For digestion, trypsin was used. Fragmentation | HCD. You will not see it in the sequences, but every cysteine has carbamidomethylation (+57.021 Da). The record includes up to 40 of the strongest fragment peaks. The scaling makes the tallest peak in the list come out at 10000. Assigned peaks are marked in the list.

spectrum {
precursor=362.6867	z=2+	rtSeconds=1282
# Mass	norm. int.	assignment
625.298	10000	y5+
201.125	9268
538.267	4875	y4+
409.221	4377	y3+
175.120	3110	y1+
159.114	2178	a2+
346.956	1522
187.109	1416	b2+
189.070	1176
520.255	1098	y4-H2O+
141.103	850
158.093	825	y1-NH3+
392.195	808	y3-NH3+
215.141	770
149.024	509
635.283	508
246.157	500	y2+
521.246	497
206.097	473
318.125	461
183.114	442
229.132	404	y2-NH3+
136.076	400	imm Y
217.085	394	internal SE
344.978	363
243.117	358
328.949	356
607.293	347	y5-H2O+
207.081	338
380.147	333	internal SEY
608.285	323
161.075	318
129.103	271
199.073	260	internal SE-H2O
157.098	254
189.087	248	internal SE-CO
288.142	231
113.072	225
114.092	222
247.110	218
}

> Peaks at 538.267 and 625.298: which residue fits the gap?
Observed 87.031, residue mass 87.032, matched to serine (S).

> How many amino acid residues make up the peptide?
The peptide is 6 residues long.

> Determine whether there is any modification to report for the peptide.
No reportable modification.

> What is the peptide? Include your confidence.
1. VSEYAR, probability 0.99